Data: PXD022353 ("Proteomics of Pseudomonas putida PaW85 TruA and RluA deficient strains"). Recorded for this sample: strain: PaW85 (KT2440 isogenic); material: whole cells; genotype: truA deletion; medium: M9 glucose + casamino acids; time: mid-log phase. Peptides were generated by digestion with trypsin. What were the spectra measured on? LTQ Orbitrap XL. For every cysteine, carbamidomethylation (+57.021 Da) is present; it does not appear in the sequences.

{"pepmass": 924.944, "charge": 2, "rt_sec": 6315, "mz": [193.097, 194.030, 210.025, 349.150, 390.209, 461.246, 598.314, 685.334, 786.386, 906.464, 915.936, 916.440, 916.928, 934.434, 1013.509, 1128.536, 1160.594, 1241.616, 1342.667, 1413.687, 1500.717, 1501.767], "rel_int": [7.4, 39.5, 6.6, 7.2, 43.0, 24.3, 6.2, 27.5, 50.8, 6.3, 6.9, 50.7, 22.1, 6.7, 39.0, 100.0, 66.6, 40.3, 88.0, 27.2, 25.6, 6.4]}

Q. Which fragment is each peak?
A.
- y11, 1128.536
- y13, 1342.667
- y8, 786.386
- parent-17(2+), 916.440
- y4, 390.209
- y12, 1241.616
- y10, 1013.509
- y7, 685.334
- y5, 461.246
- a2, 193.097
- b3, 349.150
- parent-18(2+), 915.936

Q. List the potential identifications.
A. GYQSATIDNITSHAGTGR
Probability: 99%

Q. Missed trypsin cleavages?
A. No missed sites.

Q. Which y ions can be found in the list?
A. y4, y5, y7, y8, y10, y11, y12 and y13.